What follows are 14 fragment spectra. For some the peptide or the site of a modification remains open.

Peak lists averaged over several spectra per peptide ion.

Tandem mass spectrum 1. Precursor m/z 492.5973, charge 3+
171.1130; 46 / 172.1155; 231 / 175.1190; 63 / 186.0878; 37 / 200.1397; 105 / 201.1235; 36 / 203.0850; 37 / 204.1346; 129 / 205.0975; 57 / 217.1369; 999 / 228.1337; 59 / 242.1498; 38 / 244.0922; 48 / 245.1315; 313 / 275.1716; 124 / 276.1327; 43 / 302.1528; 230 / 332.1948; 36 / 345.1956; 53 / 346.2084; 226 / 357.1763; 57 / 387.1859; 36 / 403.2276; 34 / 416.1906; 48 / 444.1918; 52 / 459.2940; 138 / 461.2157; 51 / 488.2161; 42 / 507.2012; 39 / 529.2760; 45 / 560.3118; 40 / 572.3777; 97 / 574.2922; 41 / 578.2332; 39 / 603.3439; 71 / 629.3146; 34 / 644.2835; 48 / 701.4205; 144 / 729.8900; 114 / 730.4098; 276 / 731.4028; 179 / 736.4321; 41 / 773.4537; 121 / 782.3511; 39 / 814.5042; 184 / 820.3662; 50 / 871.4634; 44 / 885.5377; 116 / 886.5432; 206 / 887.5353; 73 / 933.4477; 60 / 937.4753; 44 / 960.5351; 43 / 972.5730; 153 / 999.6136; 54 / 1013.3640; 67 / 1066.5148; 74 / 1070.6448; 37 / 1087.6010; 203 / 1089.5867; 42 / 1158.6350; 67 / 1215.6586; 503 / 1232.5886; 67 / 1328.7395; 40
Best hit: M[+15.9949]LGADSALEIIAAGK 99%
Formula: C63H110N16O22S
Theoretical neutral mass: 1474.7701 Da
Stretches of unproven order: G14-K15
Peak assignments: 1215.66 -> y13, 346.21 -> y4, 1087.60 -> y11, 814.50 -> y8, 972.57 -> y10, 701.42 -> y7, 459.29 -> y5, 204.13 -> y2, 275.17 -> y3, 885.54 -> y9, 572.38 -> y6, 1158.64 -> y12, 357.18 -> internal-LGAD, 244.09 -> internal-GAD, 1328.74 -> y14, 242.15 -> internal-LGA, 387.19 -> internal-DSAL

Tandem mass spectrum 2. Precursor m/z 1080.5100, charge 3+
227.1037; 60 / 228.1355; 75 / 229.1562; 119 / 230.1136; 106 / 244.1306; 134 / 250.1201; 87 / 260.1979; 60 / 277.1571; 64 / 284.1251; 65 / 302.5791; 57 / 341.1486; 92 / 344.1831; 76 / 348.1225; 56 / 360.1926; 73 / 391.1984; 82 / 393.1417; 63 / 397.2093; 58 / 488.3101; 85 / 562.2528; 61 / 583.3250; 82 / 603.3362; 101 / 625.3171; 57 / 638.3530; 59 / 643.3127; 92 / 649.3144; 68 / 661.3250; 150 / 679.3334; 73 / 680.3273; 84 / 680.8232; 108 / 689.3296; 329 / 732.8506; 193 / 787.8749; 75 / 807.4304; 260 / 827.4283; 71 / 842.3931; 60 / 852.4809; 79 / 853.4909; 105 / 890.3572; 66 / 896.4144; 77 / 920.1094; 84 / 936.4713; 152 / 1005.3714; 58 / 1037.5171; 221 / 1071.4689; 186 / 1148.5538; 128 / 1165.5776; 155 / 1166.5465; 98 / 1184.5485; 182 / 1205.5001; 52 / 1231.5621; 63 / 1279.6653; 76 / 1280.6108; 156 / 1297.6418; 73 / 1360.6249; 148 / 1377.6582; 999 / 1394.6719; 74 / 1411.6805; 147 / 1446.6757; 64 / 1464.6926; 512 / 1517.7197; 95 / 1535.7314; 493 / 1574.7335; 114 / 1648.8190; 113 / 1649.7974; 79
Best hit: TIYDSVYNDLINYL[+15.9949]ASPDETEGFDDLIK 99%
Formula: C145H215N31O53
Theoretical neutral mass: 3238.5082 Da
Stretches of unproven order: T1-V6, N8-D9, L14-E19, G22-F23, D25-L26, I27-K28
Peak assignments: 807.43 -> y7, 1037.52 -> y9, 1071.47 -> b9, 1184.55 -> b10, 1280.61 -> b11-NH3, 936.47 -> y8, 661.33 -> b6-H2O, 1360.62 -> y12-H2O, 1411.68 -> b12, 1148.55 -> y10-H2O, 1574.73 -> b13, 680.82 -> y12-H2O 2+, 603.34 -> y5, 488.31 -> y4, 391.20 -> internal-INY, 1297.64 -> b11, 679.33 -> b6, 360.19 -> b3-H2O, 393.14 -> internal-YND, 562.25 -> b5-H2O, 260.20 -> y2, 842.39 -> b7

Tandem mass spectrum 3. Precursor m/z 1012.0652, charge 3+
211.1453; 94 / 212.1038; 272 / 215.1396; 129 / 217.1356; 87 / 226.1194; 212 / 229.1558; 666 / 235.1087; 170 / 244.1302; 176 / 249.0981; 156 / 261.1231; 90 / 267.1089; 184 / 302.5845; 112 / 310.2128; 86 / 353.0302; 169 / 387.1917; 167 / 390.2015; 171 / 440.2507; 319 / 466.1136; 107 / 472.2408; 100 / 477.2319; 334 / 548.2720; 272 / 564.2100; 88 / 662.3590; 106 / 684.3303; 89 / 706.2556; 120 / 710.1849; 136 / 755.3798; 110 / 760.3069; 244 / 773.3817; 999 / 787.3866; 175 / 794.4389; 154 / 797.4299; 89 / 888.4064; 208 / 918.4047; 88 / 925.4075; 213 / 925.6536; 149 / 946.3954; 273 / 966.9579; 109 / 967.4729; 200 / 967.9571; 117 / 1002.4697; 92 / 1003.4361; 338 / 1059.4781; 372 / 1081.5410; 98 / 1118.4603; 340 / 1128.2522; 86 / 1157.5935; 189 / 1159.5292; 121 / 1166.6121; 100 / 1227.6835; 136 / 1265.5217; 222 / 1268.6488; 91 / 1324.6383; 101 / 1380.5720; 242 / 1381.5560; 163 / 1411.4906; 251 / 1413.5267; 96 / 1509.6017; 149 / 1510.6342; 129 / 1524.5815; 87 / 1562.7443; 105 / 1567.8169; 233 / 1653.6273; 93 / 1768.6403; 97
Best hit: FTDMHQW[+15.9949]IC[+119.0041]DLEDFDDDPQASNEK 80% or FTDM[+15.9949]HQWIC[+119.0041]DLEDFDDDPQASNEK 10%
Localization is not certain.
Peak assignments, taking the likeliest candidate: 773.38 -> y7, 1118.46 -> y10, 1003.44 -> y9, 477.23 -> y4, 548.27 -> y5, 760.31 -> b6, 1380.57 -> y12, 1265.52 -> y11, 888.41 -> y8, 390.20 -> y3, 387.19 -> y7 2+, 1381.56 -> y12 isotope, 1509.60 -> y13, 755.38 -> y7-H2O, 564.21 -> internal-IC[+119.0041]DL

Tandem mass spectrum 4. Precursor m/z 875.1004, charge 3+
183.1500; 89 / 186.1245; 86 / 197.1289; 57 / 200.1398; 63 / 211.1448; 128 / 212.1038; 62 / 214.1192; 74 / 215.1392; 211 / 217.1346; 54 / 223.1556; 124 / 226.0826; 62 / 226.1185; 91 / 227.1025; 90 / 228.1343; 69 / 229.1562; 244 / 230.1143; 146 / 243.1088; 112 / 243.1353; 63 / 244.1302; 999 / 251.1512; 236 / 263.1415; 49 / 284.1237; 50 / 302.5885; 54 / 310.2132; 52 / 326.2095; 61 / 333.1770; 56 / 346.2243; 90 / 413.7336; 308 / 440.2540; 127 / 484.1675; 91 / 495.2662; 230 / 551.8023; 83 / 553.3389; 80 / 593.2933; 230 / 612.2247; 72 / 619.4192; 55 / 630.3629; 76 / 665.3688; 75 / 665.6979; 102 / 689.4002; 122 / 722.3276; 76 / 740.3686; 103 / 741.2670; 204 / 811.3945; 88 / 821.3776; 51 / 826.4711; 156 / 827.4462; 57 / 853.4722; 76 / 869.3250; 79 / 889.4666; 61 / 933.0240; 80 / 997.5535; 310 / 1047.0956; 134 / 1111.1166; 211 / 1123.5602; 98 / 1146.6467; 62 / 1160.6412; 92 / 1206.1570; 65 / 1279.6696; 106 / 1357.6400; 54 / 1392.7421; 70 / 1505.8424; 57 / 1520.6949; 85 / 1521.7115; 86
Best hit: HLLPDLHYIYAF[+0.9840]DNVAFPYGEK 90%
Formula: C127H175N27O34
Theoretical neutral mass: 2622.2795 Da
Stretches of unproven order: H1-L2, L3-L6, Y10-V15, P18-Y19, G20-K22
Peak assignments: 413.73 -> b7 2+, 251.15 -> b2, 495.27 -> b8 2+, 593.29 -> y5, 826.47 -> b7, 223.16 -> a2, 689.40 -> b6, 740.37 -> y6, 346.22 -> b3-H2O, 811.39 -> y7, 1521.71 -> y13, 551.80 -> b9 2+, 333.18 -> y3

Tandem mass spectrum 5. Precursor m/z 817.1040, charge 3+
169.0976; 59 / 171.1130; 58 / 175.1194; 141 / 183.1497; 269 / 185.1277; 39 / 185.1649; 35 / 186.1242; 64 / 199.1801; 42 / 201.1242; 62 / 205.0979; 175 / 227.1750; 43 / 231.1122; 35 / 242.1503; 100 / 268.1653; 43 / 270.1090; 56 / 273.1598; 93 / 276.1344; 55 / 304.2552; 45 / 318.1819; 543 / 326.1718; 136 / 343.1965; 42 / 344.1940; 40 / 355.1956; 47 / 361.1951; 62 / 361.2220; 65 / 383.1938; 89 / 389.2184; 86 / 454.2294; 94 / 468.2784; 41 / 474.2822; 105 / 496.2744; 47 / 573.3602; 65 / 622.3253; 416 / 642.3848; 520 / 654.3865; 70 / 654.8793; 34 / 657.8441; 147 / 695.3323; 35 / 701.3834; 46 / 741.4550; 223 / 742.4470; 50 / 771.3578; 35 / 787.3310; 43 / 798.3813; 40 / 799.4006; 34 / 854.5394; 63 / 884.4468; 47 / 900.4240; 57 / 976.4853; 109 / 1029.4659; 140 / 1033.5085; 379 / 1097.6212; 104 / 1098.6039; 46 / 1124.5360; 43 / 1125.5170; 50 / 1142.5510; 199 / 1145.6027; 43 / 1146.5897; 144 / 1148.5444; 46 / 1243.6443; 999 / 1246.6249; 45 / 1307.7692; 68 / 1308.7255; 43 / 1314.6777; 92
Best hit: DKGENGWLEIPIDQLVPGDIIK 90%
Formula: C111H177N27O35
Theoretical neutral mass: 2448.2900 Da
Stretches of unproven order: D1-W7, P11-I12, D13-Q14, P17-K22
Peak assignments: 642.38 -> y6, 741.46 -> y7, 1142.55 -> b10, 1029.47 -> b9, 326.17 -> internal-PID, 1097.62 -> y10, 454.23 -> internal-PIDQ, 383.19 -> internal-PGDI, 654.39 -> y12 2+, 1307.77 -> y12, 854.54 -> y8, 900.42 -> b8, 270.11 -> internal-PGD, 742.45 -> y7 isotope, 1125.52 -> b10-NH3, 496.27 -> internal-PGDII, 787.33 -> b7, 1124.54 -> b10-H2O, 798.38 -> b14 2+, 654.88 -> y12 2+ isotope

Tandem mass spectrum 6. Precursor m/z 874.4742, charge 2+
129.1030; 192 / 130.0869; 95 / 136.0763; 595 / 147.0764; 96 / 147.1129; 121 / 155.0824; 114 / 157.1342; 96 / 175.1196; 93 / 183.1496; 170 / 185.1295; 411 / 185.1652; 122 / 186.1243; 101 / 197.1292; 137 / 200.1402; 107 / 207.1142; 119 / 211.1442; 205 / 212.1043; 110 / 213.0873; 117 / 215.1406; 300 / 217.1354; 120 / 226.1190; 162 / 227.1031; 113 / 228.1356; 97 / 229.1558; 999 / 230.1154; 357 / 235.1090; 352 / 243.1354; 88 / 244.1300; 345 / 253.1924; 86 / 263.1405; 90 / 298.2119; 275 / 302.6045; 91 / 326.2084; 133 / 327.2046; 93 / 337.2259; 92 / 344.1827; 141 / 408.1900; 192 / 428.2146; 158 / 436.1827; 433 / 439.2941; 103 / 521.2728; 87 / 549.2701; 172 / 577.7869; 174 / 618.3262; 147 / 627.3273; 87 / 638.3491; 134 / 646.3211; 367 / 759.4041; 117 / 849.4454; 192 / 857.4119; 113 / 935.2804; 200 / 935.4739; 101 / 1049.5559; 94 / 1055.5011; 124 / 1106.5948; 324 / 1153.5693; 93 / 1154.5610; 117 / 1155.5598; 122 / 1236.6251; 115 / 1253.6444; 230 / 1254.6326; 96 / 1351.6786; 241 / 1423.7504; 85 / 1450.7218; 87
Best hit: IAIVNMGSLFQQVAQ[+0.9840]K 35% or IAIVNMGSLFQ[+0.9840]QVAQK 30% or IAIVNMGSLFQQ[+0.9840]VAQK 25%
Localization is not certain.
Peak assignments, taking the likeliest candidate: 185.13 -> b2, 1106.59 -> y10, 298.21 -> b3, 1351.68 -> y12, 129.10 -> y1-H2O, 849.45 -> y7, 147.11 -> y1, 157.13 -> a2, 130.09 -> y1-NH3, 1049.56 -> y9, 1450.72 -> y13

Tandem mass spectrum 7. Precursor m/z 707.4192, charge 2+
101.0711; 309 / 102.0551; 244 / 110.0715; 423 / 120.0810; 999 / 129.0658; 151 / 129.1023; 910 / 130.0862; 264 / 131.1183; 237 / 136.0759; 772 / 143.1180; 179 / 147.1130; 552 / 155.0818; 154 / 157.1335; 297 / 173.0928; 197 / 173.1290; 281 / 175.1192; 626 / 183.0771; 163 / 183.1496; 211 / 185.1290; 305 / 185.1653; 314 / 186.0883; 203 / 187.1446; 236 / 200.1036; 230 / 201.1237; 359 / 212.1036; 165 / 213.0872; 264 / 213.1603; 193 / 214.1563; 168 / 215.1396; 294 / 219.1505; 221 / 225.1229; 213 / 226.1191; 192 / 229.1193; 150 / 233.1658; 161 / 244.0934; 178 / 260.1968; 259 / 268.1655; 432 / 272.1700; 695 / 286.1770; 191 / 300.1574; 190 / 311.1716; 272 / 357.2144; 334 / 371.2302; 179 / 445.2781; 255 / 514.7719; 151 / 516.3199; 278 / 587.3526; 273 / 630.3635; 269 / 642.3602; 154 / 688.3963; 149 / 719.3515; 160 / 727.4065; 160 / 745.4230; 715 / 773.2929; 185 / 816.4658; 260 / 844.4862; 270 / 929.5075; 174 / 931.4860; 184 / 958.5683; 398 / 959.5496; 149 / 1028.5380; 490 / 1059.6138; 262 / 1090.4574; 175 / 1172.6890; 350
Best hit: ATIAVAADKVDVLK 99%
Formula: C63H112N16O20
Theoretical neutral mass: 1412.8239 Da
Stretches of unproven order: A1-T2, A6-V12
Peak assignments: 129.10 -> y1-H2O, 147.11 -> y1, 268.17 -> b3-H2O, 958.57 -> y9, 357.21 -> b4, 130.09 -> y1-NH3, 260.20 -> y2, 173.09 -> b2, 286.18 -> b3, 155.08 -> b2-H2O

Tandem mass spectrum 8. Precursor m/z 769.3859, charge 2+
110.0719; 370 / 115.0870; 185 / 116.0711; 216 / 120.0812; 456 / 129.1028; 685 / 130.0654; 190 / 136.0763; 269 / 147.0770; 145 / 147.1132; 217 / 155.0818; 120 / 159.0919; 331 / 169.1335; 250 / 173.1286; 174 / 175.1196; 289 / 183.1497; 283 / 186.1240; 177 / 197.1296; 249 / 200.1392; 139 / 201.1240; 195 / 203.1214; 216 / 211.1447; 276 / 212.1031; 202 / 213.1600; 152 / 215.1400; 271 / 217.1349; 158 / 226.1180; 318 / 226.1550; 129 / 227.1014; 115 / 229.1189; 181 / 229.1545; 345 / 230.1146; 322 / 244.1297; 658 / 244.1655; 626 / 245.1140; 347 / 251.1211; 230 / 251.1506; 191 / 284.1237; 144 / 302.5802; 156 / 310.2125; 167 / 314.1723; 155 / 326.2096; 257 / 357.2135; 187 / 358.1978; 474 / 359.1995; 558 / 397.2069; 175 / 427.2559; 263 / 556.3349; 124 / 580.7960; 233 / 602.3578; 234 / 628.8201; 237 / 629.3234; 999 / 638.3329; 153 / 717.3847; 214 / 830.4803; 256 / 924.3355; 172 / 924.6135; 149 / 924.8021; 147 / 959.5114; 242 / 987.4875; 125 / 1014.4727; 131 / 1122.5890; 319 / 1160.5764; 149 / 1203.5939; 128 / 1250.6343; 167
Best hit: WTQYELDSLINR 99%
Formula: C69H104N18O22
Theoretical neutral mass: 1536.7573 Da
Stretches of unproven order: W1-T2, S8-N11
Peak assignments: 359.20 -> y6 2+, 159.09 -> imm(W), 1122.59 -> y9, 175.12 -> y1, 136.08 -> imm(Y), 830.48 -> y7, 959.51 -> y8, 602.36 -> y5, 717.38 -> y6, 1250.63 -> y10

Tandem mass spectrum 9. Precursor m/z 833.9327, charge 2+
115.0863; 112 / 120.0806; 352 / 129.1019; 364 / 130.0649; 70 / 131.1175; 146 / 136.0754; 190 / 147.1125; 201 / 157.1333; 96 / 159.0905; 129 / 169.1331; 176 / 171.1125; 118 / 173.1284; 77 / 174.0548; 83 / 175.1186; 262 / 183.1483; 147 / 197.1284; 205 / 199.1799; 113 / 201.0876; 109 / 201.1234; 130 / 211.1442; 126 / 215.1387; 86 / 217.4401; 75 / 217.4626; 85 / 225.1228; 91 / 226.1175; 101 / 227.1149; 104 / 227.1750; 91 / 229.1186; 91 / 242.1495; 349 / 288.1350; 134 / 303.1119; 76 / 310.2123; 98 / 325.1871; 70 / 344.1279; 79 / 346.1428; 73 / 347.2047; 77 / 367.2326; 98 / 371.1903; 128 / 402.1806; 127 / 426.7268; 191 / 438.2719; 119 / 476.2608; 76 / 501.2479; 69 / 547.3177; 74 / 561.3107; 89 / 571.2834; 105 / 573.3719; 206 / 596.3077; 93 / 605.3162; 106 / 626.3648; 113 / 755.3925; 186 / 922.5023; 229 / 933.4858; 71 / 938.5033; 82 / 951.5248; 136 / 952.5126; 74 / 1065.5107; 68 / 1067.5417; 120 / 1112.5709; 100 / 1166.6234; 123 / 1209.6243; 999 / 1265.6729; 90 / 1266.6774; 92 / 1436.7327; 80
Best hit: GGGMVVVEELEHALAR 90%
Formula: C71H119N21O23S
Theoretical neutral mass: 1665.8508 Da
Stretches of unproven order: G1-M4, E9-A15
Peak assignments: 175.12 -> y1, 402.18 -> b5, 1166.62 -> y10, 1067.54 -> y9, 1266.68 -> y11 isotope, 1265.67 -> y11, 938.50 -> y8, 303.11 -> b4, 501.25 -> b6

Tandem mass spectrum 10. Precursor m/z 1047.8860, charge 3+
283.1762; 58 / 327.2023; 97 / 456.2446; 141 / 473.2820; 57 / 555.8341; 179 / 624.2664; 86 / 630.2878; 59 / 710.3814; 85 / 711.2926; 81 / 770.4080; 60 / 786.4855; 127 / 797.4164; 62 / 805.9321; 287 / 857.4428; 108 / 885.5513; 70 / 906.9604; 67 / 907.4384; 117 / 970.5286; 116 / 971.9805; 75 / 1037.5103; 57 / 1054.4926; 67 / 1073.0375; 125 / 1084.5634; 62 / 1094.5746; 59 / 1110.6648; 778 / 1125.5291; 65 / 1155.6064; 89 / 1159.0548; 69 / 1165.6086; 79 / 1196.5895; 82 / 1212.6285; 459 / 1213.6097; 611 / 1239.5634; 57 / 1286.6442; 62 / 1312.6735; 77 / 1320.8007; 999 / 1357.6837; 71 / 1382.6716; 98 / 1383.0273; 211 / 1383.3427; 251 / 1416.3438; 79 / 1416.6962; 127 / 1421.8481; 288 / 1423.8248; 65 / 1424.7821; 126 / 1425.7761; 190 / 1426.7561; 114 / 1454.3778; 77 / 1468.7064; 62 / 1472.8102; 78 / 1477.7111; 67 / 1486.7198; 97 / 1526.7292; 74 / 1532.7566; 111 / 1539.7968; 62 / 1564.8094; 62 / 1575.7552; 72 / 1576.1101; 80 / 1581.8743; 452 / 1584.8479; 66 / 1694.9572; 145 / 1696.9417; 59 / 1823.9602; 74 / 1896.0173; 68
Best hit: AGLLNDAFINAM[+15.9949]AEIC[+57.0215]TPLPGAVSLLNAIR 90%
Formula: C138H229N37O42S2
Theoretical neutral mass: 3140.6362 Da
Stretches of unproven order: A1-E14, P18-L19, P20-A22, S24-L26, N27-R30
Peak assignments: 1320.80 -> y13, 1110.66 -> y11, 1581.87 -> y15, 1421.85 -> y14, 555.83 -> y11 2+, 1694.96 -> y16, 456.24 -> internal-LLND, 786.49 -> y7, 885.55 -> y8, 473.28 -> y4

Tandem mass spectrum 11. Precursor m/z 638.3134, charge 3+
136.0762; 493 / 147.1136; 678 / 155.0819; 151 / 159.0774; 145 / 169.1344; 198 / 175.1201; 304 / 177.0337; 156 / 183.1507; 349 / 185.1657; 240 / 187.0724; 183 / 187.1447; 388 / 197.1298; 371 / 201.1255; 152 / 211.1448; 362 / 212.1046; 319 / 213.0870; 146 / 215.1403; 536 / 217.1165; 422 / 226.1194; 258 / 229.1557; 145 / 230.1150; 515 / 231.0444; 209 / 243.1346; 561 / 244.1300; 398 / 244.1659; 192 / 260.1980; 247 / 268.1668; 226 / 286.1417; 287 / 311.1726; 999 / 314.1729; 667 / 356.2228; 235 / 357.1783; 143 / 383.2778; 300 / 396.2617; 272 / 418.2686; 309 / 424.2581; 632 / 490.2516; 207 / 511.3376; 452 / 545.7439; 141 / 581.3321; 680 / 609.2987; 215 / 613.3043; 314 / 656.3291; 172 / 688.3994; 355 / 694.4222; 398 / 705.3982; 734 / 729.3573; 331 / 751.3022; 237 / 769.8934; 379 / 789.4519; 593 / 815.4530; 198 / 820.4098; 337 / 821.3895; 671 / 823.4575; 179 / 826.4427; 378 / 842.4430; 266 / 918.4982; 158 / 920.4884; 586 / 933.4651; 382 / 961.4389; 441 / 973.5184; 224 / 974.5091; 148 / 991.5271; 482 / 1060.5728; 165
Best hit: RLLQC[+305.0682]GNEIYSAIK 99%
Formula: C80H133N23O27S2
Theoretical neutral mass: 1911.9183 Da
Stretches of unproven order: R1-L3, C5-N7, S11-A12
Peak assignments: 581.33 -> y5, 147.11 -> y1, 136.08 -> imm(Y), 511.34 -> b4, 694.42 -> y6, 418.27 -> y4, 383.28 -> b3, 260.20 -> y2, 823.46 -> y7, 201.13 -> y4-NH3 2+, 357.18 -> internal-NEI, 545.74 -> b7 2+

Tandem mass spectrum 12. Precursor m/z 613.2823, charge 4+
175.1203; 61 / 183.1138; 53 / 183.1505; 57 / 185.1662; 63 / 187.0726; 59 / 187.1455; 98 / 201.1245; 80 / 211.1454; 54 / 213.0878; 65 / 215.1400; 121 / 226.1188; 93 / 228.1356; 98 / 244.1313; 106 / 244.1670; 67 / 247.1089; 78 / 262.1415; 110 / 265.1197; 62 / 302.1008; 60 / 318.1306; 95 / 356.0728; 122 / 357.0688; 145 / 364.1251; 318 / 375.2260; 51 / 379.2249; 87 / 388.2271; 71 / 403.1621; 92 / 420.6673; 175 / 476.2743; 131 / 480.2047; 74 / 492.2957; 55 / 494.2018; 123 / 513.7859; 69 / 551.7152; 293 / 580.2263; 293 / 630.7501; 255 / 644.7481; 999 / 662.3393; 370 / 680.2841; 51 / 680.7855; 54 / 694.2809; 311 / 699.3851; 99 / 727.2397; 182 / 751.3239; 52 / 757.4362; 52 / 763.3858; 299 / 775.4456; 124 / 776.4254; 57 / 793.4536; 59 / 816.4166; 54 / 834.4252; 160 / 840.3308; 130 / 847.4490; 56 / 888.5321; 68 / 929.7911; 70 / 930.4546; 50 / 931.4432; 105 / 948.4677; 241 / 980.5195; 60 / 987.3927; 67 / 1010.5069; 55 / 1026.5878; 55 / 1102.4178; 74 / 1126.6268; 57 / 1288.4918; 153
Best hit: CGRCGHDLFDGEVINATGETLDK 90%
Formula: C101H160N30O37S2
Theoretical neutral mass: 2449.1002 Da
Stretches of unproven order: C1-I14, G18-E19, D22-K23
Peak assignments: 662.34 -> y6, 763.39 -> y7, 948.47 -> y9, 834.43 -> y8, 476.27 -> y4, 262.14 -> y2, 244.13 -> y2-H2O, 931.44 -> y9-NH3, 302.10 -> internal-DGE, 816.42 -> y8-H2O, 375.23 -> y3, 930.45 -> y9-H2O

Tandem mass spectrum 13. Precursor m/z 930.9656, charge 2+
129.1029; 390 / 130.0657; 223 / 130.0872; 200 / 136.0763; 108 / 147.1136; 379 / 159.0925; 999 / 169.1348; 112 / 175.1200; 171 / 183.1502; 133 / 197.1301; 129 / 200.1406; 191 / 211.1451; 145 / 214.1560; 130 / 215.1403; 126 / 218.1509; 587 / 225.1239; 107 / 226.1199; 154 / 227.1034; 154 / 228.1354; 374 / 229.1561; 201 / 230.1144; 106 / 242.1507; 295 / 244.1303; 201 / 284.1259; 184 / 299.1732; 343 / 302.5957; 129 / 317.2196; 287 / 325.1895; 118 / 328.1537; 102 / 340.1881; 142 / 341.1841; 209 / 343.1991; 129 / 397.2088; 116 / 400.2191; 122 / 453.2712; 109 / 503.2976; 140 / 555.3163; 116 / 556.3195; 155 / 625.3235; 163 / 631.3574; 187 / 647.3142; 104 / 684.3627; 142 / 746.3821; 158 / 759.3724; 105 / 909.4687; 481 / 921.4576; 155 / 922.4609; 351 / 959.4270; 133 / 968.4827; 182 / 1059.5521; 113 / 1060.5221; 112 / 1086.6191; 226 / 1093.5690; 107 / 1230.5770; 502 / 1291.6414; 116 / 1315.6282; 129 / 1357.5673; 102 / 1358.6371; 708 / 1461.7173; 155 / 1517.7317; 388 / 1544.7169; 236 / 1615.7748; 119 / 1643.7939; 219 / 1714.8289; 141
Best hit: [+43.0058]-AIATPDRAEFDQWVAK 99%
Formula: C83H125N23O26
Theoretical neutral mass: 1859.9166 Da
Stretches of unproven order: A1-I2, P5-D6, R7-E9
Peak assignments: 159.09 -> imm(W), 1358.64 -> b12, 218.15 -> y2, 1230.58 -> b11, 129.10 -> y1-H2O, 147.11 -> y1, 228.14 -> b2, 922.46 -> parent-NH3 2+, 299.17 -> b3, 317.22 -> y3, 1544.72 -> b13, 1643.79 -> b14, 130.09 -> y1-NH3, 200.14 -> a2, 631.36 -> y5, 968.48 -> b9, 625.32 -> y10 2+, 746.38 -> y6, 1461.72 -> y12, 1714.83 -> b15, 503.30 -> y4, 400.22 -> b4, 1615.77 -> y14-H2O

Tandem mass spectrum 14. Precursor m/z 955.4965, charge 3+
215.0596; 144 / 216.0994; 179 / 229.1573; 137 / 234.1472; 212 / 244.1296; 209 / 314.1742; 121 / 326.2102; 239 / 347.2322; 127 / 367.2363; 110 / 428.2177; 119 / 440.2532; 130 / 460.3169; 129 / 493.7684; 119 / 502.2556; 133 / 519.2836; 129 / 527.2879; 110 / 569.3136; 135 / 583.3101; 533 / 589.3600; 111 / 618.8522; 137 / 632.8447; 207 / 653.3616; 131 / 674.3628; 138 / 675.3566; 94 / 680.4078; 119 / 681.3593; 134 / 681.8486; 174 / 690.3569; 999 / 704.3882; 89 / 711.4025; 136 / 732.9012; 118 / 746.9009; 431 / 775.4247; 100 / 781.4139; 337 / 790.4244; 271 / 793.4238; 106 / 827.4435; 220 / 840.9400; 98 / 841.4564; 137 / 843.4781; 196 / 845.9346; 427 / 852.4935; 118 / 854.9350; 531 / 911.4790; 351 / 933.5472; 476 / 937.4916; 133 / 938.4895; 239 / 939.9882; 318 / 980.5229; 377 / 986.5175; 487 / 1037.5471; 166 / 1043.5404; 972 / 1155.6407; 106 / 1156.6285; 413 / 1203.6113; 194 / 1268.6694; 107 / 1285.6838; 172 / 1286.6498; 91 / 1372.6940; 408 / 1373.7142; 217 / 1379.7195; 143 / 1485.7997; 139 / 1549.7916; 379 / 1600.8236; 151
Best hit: NTLTGRISHGQVDLSELGPNADELLSK 99%
Formula: C121H202N36O44
Theoretical neutral mass: 2863.4676 Da
Stretches of unproven order: N1-T2, T4-S8, P19-N20, S26-K27
Peak assignments: 690.36 -> b13 2+, 1043.54 -> y10, 583.31 -> b11 2+, 854.94 -> b16 2+, 986.52 -> y9, 746.90 -> b14 2+, 845.93 -> b16-H2O 2+, 1156.63 -> y11, 1372.69 -> y13, 980.52 -> b9, 911.48 -> b17 2+, 781.41 -> b15-H2O 2+, 939.99 -> b18 2+, 790.42 -> b15 2+, 1373.71 -> y13 isotope, 234.15 -> y2, 632.84 -> b12 2+, 843.48 -> b8, 216.10 -> b2, 681.85 -> b13-NH3 2+, 1285.68 -> y12, 1037.55 -> b10, 1600.82 -> y15, 1379.72 -> b13, 1485.80 -> y14, 841.46 -> y16-H2O 2+, 681.36 -> b13-H2O 2+, 519.28 -> b10 2+, 460.32 -> y4, 347.23 -> y3, 493.77 -> y9 2+, 589.36 -> y5, 1268.67 -> y24 2+, 775.42 -> y7, 704.39 -> y6

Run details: The sample was sourced from Escherichia coli. MS/MS fragmentation: HCD.